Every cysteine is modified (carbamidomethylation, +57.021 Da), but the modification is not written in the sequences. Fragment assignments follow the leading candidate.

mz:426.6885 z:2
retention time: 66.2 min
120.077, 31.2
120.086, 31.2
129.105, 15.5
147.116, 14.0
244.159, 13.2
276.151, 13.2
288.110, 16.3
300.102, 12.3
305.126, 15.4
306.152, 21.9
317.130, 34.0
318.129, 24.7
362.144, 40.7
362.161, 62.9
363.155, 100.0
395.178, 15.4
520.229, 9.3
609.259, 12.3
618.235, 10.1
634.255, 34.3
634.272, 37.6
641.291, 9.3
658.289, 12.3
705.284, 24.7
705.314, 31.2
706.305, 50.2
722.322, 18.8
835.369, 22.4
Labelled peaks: y1 +K at 147.116, y2 +E at 276.151, y4 +DE at 520.229, y5 +N at 634.272, y6 +A at 705.314
Sequences that fit:
1. FANDEEK (probable, 90%)
Chemical formula: C36H53N9O15
Monoisotopic mass: 851.3661 Da
Precursor mass error: -4.3 ppm
Intensity explained: 14%
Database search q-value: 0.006
Protein match: Beta-ketoacyl-[acyl-carrier-protein] synthase III (fabH, O24994)
Location: 46-52
Stretches of unproven order: D4-E5

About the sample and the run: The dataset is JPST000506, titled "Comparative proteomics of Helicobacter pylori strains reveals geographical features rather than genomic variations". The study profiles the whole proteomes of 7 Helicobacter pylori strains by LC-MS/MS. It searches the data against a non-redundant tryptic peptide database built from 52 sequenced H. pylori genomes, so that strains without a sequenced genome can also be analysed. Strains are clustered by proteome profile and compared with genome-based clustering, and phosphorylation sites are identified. Sample details: organism: Helicobacter pylori. Proteins were digested with trypsin.